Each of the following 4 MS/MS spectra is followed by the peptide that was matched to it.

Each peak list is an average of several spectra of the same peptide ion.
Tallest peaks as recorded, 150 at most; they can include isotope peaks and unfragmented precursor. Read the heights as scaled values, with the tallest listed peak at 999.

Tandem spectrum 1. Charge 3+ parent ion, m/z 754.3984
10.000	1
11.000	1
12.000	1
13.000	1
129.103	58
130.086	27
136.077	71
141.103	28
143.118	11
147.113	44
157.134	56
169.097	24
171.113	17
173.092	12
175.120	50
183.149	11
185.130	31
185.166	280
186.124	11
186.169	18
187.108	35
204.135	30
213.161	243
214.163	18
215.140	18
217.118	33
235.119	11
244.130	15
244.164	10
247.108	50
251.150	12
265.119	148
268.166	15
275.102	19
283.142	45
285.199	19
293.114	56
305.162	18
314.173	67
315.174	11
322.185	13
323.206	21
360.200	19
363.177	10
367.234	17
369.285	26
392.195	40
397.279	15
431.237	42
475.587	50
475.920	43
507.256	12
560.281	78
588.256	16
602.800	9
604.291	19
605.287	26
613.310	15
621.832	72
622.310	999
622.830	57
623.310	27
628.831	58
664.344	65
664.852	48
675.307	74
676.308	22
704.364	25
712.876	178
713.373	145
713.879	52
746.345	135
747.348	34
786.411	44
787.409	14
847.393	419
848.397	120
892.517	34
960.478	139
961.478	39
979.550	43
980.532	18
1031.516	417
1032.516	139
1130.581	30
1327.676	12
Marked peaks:
175.120,y1
360.200,y3
431.237,y4
560.281,y5
675.307,y6
746.345,y7
847.393,y8
960.478,y9
1031.516,y10
1130.581,y11
507.256,y10-H2O^2
397.279,int. IVAI
676.308,y6 iso1
747.348,y7 iso1
848.397,y8 iso1
961.478,y9 iso1
1032.516,y10 iso1
Peptide: M(+15.99)KTETPSVKIVAITADEAGQR
Probability: 98%

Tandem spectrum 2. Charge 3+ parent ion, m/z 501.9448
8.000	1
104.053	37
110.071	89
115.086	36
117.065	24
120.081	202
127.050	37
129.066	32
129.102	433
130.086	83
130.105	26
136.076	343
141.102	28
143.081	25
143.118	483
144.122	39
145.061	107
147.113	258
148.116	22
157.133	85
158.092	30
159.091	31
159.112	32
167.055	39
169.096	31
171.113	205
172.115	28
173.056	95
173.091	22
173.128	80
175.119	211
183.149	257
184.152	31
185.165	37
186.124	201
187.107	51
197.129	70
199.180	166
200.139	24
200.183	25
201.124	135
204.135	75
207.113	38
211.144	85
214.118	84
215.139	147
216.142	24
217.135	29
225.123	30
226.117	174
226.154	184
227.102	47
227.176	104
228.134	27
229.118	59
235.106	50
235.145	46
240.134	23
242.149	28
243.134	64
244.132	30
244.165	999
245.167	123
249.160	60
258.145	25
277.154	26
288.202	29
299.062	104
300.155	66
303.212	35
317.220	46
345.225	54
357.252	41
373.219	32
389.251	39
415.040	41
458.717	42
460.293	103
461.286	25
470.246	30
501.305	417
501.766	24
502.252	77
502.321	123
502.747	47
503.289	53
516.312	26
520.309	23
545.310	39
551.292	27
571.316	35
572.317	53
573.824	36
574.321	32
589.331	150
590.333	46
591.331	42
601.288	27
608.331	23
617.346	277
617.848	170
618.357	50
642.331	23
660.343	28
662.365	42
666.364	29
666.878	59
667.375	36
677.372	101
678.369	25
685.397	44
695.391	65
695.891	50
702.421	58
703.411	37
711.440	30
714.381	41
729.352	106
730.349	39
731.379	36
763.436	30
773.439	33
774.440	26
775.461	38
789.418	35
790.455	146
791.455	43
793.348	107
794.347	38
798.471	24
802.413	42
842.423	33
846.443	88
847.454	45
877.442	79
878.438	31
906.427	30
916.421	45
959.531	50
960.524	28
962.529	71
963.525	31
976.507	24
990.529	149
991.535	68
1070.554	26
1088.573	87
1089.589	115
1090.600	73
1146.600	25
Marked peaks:
175.119,y1
288.202,y2
389.251,y3
460.293,y4
589.331,y5
702.421,y6
773.439,y7
158.092,b3^2
660.343,b6
731.379,b7
802.413,b8
186.124,y3-H2O^2
571.316,y5-H2O
572.317,y5-NH3
685.397,y6-NH3
642.331,b6-H2O
104.053,imm(M)
590.333,y5 iso1
774.440,y7 iso1
Peptide: ADKMTLAALEATLR
Probability: 90%

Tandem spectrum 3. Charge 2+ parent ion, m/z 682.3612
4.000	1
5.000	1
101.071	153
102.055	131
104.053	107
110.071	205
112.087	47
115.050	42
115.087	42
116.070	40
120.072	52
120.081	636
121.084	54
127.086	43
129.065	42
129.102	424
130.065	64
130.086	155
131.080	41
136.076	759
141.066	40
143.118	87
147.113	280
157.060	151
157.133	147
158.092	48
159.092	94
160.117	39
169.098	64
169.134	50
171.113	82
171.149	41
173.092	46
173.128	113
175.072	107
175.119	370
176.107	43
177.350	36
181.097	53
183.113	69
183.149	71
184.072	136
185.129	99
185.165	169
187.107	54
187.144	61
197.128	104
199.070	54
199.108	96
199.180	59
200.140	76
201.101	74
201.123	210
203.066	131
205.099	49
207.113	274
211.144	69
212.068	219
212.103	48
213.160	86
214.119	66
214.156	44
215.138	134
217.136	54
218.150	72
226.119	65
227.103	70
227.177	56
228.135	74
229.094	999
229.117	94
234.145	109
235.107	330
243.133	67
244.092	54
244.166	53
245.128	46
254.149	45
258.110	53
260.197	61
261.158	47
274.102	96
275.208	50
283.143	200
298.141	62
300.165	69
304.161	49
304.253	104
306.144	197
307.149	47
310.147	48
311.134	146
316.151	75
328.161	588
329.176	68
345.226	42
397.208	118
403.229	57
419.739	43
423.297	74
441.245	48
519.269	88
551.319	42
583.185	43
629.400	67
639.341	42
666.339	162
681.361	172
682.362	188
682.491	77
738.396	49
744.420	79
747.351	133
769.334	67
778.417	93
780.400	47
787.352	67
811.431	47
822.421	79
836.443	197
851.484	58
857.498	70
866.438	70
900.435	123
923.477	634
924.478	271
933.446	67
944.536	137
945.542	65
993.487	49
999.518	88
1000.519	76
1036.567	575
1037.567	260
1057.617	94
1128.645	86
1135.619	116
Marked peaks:
175.119,y1
345.226,y3
519.269,y4
666.339,y5
836.443,y7
923.477,y8
1036.567,y9
1135.619,y10
229.094,b2
328.161,b3
441.245,b4
158.092,y1-NH3
212.068,b2-NH3
310.147,b3-H2O
311.134,b3-NH3
201.101,a2
300.165,a3
682.362,prec^2
112.087,imm(R-NH3)
120.081,imm(F)
121.084,imm(F) iso1
924.478,y8 iso1
1037.567,y9 iso1
Peptide: NNVLSGLFC(+71.04)GLR
Probability: 99%

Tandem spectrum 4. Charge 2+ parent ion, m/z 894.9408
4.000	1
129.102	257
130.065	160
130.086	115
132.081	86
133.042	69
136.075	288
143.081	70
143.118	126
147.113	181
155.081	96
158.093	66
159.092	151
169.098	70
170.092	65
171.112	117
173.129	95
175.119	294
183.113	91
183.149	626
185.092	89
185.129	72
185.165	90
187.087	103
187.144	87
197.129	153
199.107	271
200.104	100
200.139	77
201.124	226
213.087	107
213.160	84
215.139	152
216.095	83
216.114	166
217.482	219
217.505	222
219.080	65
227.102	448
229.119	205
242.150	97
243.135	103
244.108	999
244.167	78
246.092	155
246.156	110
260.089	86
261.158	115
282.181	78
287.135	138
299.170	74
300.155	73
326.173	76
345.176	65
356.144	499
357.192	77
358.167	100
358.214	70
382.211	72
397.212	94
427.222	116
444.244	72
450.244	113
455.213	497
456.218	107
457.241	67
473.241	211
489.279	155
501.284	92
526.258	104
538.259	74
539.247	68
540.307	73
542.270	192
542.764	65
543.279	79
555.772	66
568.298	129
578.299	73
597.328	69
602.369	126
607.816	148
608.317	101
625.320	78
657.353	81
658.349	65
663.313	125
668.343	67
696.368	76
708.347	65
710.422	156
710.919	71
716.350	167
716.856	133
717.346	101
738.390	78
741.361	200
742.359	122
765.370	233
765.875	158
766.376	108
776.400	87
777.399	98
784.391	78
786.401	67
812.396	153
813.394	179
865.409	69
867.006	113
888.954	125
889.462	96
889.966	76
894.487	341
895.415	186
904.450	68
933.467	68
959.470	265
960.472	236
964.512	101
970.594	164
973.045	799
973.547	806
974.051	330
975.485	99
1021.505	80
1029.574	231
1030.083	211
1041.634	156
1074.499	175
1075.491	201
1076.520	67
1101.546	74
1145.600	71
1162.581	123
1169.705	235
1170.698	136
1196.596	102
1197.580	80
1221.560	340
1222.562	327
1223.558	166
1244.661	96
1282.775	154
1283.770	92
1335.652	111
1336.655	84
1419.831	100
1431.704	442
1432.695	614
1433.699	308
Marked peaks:
175.119,y1
246.156,y2
450.244,y4
578.299,y5
741.361,y6
812.396,y7
959.470,y8
1074.499,y9
1335.652,y11
1432.695,y12
244.108,b2
357.192,b3
158.093,y1-NH3
708.347,y12-NH3^2
216.114,a2
136.075,imm(Y)
159.092,imm(W)
742.359,y6 iso1
960.472,y8 iso1
1075.491,y9 iso1
1336.655,y11 iso1
1433.699,y12 iso1
Peptide: GWLPLF(+0.98)DFAYQGFAR
Probability: 99%

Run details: The biological material was derived from Escherichia coli. Precursor fragmentation: HCD.